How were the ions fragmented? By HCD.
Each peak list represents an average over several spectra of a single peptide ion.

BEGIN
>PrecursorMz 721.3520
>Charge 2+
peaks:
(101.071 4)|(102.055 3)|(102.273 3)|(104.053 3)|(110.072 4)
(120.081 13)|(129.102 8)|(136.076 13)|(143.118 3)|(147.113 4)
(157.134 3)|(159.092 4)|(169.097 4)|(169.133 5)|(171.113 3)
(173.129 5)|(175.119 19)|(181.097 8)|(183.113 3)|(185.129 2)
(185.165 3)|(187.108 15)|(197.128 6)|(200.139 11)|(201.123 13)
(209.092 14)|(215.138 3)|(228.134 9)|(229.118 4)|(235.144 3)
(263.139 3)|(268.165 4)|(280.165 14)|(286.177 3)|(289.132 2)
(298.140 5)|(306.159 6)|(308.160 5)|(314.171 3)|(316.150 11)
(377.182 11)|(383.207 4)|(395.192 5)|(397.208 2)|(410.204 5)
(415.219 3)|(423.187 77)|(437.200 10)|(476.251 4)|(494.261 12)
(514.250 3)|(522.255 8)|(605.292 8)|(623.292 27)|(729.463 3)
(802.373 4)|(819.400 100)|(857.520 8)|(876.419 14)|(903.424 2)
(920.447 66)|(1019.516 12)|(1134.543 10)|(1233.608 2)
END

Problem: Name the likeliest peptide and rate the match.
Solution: Q(-17.03)PVDVTPVWMMR
Confidence: 0.99

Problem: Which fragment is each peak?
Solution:
- 104.053: immonium M
- 159.092: immonium W
- 169.133: int. PV-CO
- 173.129: int. VT-CO
- 175.119: y1
- 181.097: a2
- 183.113: int. VT-H2O
- 197.128: int. PV
- 201.123: int. VT
- 209.092: b2
- 280.165: a3
- 289.132: y2-NH3
- 298.140: int. DVT-H2O
- 306.159: y2
- 308.160: b3
- 314.171: int. VDV
- 316.150: int. DVT
- 383.207: int. PVW
- 395.192: a4
- 410.204: y6²⁺
- 415.219: int. VDVT
- 423.187: b4
- 437.200: y3
- 494.261: a5
- 514.250: int. PVWM
- 522.255: b5
- 605.292: b6-H2O
- 903.424: y7-NH3
- 920.447: y7
- 1019.516: y8
- 1134.543: y9
- 1233.608: y10

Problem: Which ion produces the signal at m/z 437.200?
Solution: m/z 437.200 is due to y3, that is, the last 3 residues (MMR), charge 1+.